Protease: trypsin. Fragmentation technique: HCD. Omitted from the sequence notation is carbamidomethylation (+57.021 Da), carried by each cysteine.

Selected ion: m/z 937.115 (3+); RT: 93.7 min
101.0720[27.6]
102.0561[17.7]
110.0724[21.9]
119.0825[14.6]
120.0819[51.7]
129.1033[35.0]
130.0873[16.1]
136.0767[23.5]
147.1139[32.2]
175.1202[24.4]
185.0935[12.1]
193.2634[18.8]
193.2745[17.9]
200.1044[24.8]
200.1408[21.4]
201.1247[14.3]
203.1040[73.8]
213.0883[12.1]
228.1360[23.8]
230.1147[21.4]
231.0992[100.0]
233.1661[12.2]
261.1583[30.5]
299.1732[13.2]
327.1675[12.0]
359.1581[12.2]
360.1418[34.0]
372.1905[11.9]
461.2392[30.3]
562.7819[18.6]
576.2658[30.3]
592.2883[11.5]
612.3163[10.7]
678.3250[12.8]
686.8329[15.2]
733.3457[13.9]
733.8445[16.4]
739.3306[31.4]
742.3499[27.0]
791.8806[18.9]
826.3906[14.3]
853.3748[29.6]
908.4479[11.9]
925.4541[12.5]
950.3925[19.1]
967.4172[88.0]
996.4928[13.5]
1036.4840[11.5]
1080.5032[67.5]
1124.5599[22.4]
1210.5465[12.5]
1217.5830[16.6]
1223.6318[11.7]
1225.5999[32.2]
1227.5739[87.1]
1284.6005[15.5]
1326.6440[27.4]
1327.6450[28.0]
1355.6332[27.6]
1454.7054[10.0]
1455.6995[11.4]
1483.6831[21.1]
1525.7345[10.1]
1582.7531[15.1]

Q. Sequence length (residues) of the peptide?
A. Residue count: 24.

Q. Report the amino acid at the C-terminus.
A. Lysine, i.e. K.

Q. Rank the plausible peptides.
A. TQ(deam)EPTQQHFSVAQVFLNNYDAENK
Confidence: 90%

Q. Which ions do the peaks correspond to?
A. 101.0720 -> imm. Q, 102.0561 -> imm. E, 110.0724 -> imm. H, 120.0819 -> imm. F, 129.1033 -> y1-H2O, 130.0873 -> y1-NH3, 136.0767 -> imm. Y, 147.1139 -> y1, 200.1044 -> int AQ, 200.1408 -> int QV-CO, 203.1040 -> a2, 213.0883 -> b2-H2O, 228.1360 -> int QV, 230.1147 -> int TQ, 231.0992 -> b2, 261.1583 -> y2, 299.1732 -> int VAQ, 327.1675 -> int PTQ, 360.1418 -> b3, 372.1905 -> y3-H2O, 461.2392 -> y4, 576.2658 -> y5, 592.2883 -> int PTQQH, 678.3250 -> b12^2+, 733.3457 -> b13-H2O^2+, 733.8445 -> b13-H2O^2+ isotope, 739.3306 -> y6, 742.3499 -> b13^2+, 791.8806 -> b14^2+, 853.3748 -> y7, 950.3925 -> y8-NH3, 967.4172 -> y8, 1080.5032 -> y9, 1225.5999 -> y21^2+, 1227.5739 -> y10, 1284.6005 -> b11, 1326.6440 -> y11, 1327.6450 -> a12, 1355.6332 -> b12, 1454.7054 -> y12, 1455.6995 -> a13, 1483.6831 -> b13, 1525.7345 -> y13, 1582.7531 -> b14

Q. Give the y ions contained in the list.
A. y1, y2, y4, y5, y6, y7, y8, y9, y10, y11, y12, y13 and y21.